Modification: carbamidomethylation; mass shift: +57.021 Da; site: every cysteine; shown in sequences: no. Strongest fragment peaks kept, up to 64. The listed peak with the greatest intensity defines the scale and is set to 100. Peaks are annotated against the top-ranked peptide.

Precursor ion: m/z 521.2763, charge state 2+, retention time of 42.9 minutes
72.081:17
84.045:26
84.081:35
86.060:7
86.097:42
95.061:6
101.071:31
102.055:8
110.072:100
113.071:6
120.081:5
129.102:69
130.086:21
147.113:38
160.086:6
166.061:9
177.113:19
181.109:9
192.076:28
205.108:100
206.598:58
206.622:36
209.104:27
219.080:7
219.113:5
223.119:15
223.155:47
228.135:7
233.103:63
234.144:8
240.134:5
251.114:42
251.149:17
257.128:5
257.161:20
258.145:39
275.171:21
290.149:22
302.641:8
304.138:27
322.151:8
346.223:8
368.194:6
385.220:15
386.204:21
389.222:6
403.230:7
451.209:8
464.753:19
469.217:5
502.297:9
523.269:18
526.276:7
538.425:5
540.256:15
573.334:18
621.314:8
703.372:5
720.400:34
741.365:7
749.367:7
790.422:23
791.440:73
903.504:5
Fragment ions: 110.072 [Imm-H], 791.440 [y7+], 129.102 [y1-H2O+], 233.103 [b2-H2O+], 251.114 [b2+], 258.145 [y2-NH3+], 147.113 [y1+], 84.081 [Imm-K-NH3], 720.400 [y6+], 101.071 [Imm-Q], 209.104 [internal HA], 304.138 [b3-H2O+], 84.045 [Imm-Q-NH3], 290.149 [internal AFA], 130.086 [y1-NH3+], 275.171 [y2+], 386.204 [y3-NH3+], 257.161 [y2-H2O+], 464.753 [y8++], 573.334 [y5+], 72.081 [Imm-V], 223.119 [a2+], 540.256 [b5+], 385.220 [y3-H2O+], 502.297 [y4+], 181.109 [internal HA-CO], 322.151 [b3+], 621.314 [b6-H2O+], 451.209 [b4-H2O+], 228.135 [internal VQ], 86.060 [a1+], 749.367 [b7-H2O+], 403.230 [y3+], 120.081 [Imm-F], 219.113 [internal AF], 703.372 [y6-NH3+], 469.217 [b4+]
Best candidate: (+42.01)-AHAFAVQQK
Confidence: near certain, 99%
Mods: acetylation on the N-terminus | Chemical formula: C47H72N14O13 | Species: Homo sapiens | Observed mass: 1040.538 Da | Order not fixed by the main ion series: none

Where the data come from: The origin of the sample is Homo sapiens. Conditions of this sample: strain: OVISE; material: cultured cells; genotype: ARID1A mutant with tet-inducible wild-type ARID1A; treatment: vehicle (DMSO); time: 96 h; medium: RPMI 1640 with 10% fetal calf serum. The digest was prepared with trypsin. The peptide ions were fragmented by HCD.